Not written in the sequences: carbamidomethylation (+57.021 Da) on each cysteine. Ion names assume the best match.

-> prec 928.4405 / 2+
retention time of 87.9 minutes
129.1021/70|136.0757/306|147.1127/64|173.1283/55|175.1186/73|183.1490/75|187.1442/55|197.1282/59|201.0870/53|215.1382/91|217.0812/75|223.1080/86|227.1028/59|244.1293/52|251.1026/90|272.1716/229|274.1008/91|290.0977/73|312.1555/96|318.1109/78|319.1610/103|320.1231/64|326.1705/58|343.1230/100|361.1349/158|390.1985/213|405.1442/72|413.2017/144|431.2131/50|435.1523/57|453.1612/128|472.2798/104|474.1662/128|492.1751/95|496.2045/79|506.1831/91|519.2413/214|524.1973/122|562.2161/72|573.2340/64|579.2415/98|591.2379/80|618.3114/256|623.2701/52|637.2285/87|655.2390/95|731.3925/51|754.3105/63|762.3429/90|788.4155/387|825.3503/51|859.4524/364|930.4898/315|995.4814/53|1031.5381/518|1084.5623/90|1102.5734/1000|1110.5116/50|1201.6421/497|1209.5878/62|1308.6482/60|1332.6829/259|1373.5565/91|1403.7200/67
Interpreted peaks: [(147.1127, "y1 +K"), (319.1610, "y3 +GD"), (390.1985, "y4 +A"), (519.2413, "y5 +E"), (618.3114, "y6 +V"), (731.3925, "y7 +I"), (788.4155, "y8 +G"), (859.4524, "y9 +A"), (930.4898, "y10 +A"), (1031.5381, "y11 +T"), (1102.5734, "y12 +A"), (1201.6421, "y13 +V"), (1332.6829, "y14 +M"), (1403.7200, "y15 +A"), (251.1026, "b2 +YS"), (453.1612, "b4 +SD"), (524.1973, "b5 +A"), (655.2390, "b6 +M"), (754.3105, "b7 +V"), (825.3503, "b8 +A"), (129.1021, "y1-H2O"), (244.1293, "y2-H2O"), (1084.5623, "y12-H2O"), (320.1231, "b3-H2O"), (435.1523, "b4-H2O"), (506.1831, "b5-H2O"), (637.2285, "b6-H2O"), (223.1080, "a2"), (496.2045, "a5"), (201.0870, "int EA"), (274.1008, "int SDA"), (290.0977, "int SSD"), (318.1109, "int DAM"), (361.1349, "int SSDA"), (405.1442, "int SDAM"), (136.0757, "imm Y")]
Candidate: YSSDAMVATAAGIVEAGDK, 0.99
Modifications: none | Elemental formula: C78H126N20O30S | Calculated monoisotopic mass: 1854.8669 Da | Mass error: -0.3 ppm | Intensity explained: 73% | Backbone bonds with an ion: 15 of 18 | Protein match: Uncharacterized protein (GL50803_002107, A8BH97) | Position in protein: 117-135 | Protein's organism: Giardia intestinalis

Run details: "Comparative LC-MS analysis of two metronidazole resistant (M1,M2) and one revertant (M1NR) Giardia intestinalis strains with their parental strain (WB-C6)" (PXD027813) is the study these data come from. The sample is from Giardia lamblia ATCC 50803. Recorded for this sample: material: trophozoite cells; medium: TYI-S-33; strain: WB-C6; genotype: parental, metronidazole sensitive. The proteins were cleaved with trypsin. Spectra were recorded on Q Exactive Plus using HCD fragmentation.